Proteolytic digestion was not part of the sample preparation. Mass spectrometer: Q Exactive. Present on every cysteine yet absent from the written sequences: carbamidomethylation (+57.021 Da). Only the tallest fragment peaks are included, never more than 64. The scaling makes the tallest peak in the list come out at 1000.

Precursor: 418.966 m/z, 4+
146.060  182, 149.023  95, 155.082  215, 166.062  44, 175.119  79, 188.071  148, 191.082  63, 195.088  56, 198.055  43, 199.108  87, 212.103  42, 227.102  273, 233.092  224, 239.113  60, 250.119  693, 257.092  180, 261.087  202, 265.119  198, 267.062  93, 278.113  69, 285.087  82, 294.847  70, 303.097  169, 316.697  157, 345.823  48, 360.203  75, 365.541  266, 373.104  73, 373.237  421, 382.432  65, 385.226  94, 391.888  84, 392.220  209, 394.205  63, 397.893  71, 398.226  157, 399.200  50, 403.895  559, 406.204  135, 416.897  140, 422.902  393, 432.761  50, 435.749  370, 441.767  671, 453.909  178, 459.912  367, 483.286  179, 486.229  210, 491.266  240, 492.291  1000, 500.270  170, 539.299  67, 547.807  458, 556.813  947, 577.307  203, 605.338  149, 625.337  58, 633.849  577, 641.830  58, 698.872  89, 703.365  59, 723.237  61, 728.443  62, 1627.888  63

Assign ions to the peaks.
373.237 (y6²⁺) | 441.767 (y7²⁺ +H) | 294.847 (y7³⁺) | 492.291 (y8²⁺ +T) | 556.813 (y9²⁺ +E) | 605.338 (y10²⁺ +P) | 403.895 (y10³⁺) | 633.849 (y11²⁺ +G) | 422.902 (y11³⁺) | 278.113 (b2 +NY) | 728.443 (y6-NH3) | 432.761 (y7-H2O²⁺) | 483.286 (y8-H2O²⁺) | 547.807 (y9-H2O²⁺) | 625.337 (y11-NH3²⁺) | 261.087 (b2-NH3) | 250.119 (a2) | 155.082 (int(GP)) | 199.108 (int(PE-CO)) | 227.102 (int(PE)) | 239.113 (int(TH))

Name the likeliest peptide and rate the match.
NYEGPETHTSLRRL
ID confidence: 99%
Alternatives: none in contention

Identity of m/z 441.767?
m/z 441.767 is identified as y7²⁺, representing the last 7 residues (HTSLRRL), charge 2+.

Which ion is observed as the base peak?
At m/z 492.291: y8²⁺, corresponding to the last 8 residues (THTSLRRL), charge 2+.